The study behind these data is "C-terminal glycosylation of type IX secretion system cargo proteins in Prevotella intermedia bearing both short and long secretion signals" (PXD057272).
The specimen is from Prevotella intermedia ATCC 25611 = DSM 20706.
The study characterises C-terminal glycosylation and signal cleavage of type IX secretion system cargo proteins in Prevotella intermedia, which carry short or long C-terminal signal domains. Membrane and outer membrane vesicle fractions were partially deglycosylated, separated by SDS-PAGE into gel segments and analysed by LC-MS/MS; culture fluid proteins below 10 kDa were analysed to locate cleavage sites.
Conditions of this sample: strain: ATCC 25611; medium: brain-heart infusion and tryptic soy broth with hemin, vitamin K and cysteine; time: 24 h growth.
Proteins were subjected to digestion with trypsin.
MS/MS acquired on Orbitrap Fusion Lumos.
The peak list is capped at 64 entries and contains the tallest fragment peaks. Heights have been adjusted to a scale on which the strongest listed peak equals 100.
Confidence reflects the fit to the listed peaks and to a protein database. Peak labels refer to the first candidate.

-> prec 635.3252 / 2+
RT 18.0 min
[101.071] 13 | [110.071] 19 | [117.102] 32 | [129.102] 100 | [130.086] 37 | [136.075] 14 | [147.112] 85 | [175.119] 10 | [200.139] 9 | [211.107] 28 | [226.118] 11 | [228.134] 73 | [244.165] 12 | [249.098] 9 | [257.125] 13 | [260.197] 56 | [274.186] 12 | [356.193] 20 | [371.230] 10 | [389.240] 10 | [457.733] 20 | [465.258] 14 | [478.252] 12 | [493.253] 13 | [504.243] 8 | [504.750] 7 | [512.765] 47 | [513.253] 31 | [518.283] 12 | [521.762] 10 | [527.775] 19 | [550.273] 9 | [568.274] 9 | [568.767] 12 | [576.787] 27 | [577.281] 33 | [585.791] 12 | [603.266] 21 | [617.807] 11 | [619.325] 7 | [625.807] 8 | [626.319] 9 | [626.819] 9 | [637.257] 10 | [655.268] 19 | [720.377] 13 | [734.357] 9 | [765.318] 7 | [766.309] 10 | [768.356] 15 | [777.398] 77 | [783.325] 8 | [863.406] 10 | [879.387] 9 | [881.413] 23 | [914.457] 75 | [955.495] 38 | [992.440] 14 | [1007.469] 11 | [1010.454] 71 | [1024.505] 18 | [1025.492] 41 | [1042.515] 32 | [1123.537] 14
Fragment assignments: imm Q 101.071; imm H 110.071; y1-H2O 129.102; y1-NH3 130.086; y1 147.112; a2 200.139; b2-NH3 211.107; b2 228.134; internal QQ 257.125; y2 260.197; b3 356.193; y3-H2O 371.230; y3 389.240; y8++ 457.733; a4 465.258; b4 493.253; y9-NH3++ 513.253; y4 518.283; y9++ 521.762; b5 550.273; y10-H2O++ 576.787; y10-NH3++ 577.281; y10++ 585.791; y5 619.325; precursor-H2O++ 626.319; precursor-H2O++ isotope 626.819; y6 720.377; b7-H2O 734.357; y7 777.398; b8-H2O 863.406; b8 881.413; y8 914.457; b9-H2O 992.440; b9 1010.454; y9-H2O 1024.505; y9-NH3 1025.492; y9 1042.515; b10 1123.537
Plausible peptides:
1. VQQHGTTEEIK, probability 99%
Modifications: none
Formula: C53H88N16O20
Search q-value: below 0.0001
Measured neutral mass: 1268.636 Da